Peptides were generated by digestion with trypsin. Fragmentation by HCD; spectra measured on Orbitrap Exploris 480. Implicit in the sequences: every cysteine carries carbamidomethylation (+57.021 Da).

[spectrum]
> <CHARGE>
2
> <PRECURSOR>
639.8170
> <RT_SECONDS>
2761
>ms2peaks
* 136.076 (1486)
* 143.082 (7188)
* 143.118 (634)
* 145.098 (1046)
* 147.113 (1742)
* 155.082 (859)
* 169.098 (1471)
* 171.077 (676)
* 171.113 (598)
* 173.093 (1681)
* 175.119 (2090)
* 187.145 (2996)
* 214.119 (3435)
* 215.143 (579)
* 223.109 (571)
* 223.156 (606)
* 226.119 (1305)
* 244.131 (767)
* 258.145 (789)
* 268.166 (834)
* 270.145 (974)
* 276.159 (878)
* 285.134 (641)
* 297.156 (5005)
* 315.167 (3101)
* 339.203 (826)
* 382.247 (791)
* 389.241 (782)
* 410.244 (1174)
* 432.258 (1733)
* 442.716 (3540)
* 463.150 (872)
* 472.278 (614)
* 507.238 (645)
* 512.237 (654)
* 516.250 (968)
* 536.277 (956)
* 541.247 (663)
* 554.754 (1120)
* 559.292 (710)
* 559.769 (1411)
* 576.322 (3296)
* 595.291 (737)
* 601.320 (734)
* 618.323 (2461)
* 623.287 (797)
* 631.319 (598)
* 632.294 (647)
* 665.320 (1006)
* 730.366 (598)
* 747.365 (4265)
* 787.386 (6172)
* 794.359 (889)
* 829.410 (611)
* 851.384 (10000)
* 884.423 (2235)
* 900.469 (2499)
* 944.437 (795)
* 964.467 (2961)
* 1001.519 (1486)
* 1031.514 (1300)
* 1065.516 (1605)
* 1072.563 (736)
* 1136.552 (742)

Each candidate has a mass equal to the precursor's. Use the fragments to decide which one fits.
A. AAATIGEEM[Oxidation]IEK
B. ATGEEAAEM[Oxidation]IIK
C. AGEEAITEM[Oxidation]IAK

Option A.

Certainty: high
Fragment matches: 143.082 = b2, 143.118 = int. IG-CO, 145.098 = int. AT-CO, 147.113 = y1, 155.082 = int. AT-H2O, 171.113 = int. IG, 173.093 = int. AT, 214.119 = b3, 226.119 = int. AAT-H2O, 244.131 = int. AAT, 258.145 = y2-H2O, 276.159 = y2, 297.156 = b4-H2O, 315.167 = b4, 389.241 = y3, 410.244 = b5-H2O, 463.150 = int. GEEM[Oxidation], 472.278 = y4-CH4SO, 536.277 = y4, 559.769 = y10-H2O++, 595.291 = y11-H2O++, 601.320 = y5-CH4SO, 665.320 = y5, 730.366 = y6-CH4SO, 787.386 = y7-CH4SO, 794.359 = y6, 851.384 = y7, 900.469 = y8-CH4SO, 964.467 = y8, 1001.519 = y9-CH4SO, 1065.516 = y9, 1136.552 = y10